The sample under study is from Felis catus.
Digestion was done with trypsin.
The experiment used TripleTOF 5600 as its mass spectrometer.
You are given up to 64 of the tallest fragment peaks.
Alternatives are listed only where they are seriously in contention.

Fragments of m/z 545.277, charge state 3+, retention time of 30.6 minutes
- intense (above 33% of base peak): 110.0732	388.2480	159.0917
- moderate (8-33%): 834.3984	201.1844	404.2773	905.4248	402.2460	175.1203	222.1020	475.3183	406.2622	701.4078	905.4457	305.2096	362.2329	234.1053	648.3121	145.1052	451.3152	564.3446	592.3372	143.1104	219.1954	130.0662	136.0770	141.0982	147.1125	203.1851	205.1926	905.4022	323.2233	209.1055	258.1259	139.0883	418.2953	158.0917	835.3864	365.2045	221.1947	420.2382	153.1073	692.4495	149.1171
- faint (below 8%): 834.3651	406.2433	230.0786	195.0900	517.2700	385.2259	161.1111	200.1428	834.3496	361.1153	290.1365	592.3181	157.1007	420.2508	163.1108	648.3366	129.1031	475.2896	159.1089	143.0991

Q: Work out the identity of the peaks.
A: 175.1203 is y(1) | 402.2460 is y(3) | 517.2700 is y(4) | 648.3121 is y(5) | 834.3984 is y(6) | 905.4248 is y(7) | 406.2622 is b(1) | 592.3372 is b(2) | 365.2045 is b(3) 2+ | 158.0917 is y(1)-NH3 | 385.2259 is y(3)-NH3 | 564.3446 is a(2) | 701.4078 is a(3) | 361.1153 is int MDN | 110.0732 is imm(H) | 159.0917 is imm(W)

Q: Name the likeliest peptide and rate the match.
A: (itraq8)-TWHAWMDNIR
Assignment confidence: confident
Close rivals: none